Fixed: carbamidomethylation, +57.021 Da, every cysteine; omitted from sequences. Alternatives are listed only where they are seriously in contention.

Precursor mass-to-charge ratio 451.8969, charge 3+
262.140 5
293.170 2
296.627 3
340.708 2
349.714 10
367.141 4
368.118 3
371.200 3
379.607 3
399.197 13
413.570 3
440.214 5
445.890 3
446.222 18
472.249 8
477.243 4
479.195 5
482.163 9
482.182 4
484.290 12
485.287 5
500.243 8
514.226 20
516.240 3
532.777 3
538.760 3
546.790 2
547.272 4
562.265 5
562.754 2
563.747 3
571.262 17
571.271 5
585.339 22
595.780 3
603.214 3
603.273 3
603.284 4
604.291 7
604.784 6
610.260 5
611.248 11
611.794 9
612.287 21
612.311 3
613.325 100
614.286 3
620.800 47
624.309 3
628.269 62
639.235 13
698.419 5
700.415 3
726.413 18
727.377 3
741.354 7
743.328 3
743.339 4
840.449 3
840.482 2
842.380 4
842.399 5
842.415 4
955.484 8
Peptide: LVRDELNDHDK 99%
Modified residues: none
Chemical formula: C56H92N18O21
Calculated mass: 1352.6684 Da
Precursor error: +0.3 ppm
Share of listed intensity explained: 75%
Protein match: D-amino acid dehydrogenase (NEF87_004804, A0ABY6HYB0)
Species: Candidatus Lokiarchaeum
Residues the ladder does not order: R3-D4
Peak labels: 613.33 b(5), 628.27 y(5), 620.80 y(10)^2, 585.34 a(5), 612.29 y(10)-NH3^2, 514.23 y(4), 446.22 precursor-NH3^3, 726.41 b(6), 571.26 y(9)^2, 399.20 y(3), 484.29 b(4), 611.25 y(5)-NH3, 482.16 internal-NDHD, 611.79 y(10)-H2O^2, 500.24 internal-VRDE, 955.48 b(8), 604.29 b(10)^2, 741.35 y(6), 610.26 y(5)-H2O, 698.42 a(6), 262.14 y(2), 562.27 y(9)-H2O^2, 595.78 b(10)-NH3^2, 445.89 precursor-H2O^3, 368.12 internal-DHD, 840.45 b(7), 562.75 y(9)-NH3^2

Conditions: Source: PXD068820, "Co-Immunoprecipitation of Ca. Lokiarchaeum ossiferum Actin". Sample source (organism): Candidatus Lokiarchaeum ossiferum. The enzyme used for digestion was trypsin. Measured on timsTOF HT.